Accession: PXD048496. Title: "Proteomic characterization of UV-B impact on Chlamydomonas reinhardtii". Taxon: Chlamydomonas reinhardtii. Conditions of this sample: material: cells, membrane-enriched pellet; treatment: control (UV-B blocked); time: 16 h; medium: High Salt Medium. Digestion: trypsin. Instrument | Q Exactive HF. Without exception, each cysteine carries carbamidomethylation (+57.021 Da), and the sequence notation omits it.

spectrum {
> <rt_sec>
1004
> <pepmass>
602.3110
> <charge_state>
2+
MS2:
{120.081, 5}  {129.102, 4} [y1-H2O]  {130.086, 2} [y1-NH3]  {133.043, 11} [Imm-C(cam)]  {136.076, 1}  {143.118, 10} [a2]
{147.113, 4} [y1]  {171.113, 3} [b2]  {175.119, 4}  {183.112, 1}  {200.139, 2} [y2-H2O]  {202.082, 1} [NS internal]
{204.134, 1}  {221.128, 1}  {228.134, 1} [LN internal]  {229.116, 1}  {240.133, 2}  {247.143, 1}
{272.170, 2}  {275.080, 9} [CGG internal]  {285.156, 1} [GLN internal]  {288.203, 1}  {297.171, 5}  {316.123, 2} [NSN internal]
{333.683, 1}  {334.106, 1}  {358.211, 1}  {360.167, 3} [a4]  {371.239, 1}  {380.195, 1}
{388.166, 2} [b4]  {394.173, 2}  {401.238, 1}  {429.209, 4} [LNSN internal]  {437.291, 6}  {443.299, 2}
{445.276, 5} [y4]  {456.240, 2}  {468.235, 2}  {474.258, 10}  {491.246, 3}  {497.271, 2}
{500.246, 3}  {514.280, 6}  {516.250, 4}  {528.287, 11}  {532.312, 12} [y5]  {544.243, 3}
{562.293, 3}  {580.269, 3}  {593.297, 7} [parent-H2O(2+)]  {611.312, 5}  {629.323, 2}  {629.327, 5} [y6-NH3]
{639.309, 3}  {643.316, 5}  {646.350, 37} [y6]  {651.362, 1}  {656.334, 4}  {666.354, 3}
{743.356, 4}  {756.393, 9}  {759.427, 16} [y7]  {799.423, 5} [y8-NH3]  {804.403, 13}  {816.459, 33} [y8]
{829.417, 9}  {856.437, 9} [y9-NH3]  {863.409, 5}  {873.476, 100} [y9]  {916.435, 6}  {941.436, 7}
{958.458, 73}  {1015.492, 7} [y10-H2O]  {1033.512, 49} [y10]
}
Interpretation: GLCGGLNSNIAK (confident, 99%)
Calculated mass: 1202.6078 Da | Precursor mass error: -0.3 ppm | Bond coverage: 8 of 11 | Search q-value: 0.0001 | From protein: F-ATPase gamma subunit (CHLRE_15g635850v5, A0A2K3CWG2) | Taxon: Chlamydomonas reinhardtii | Observed mass: 1202.607 Da | Order taken from the database: G1-L2, N9-A11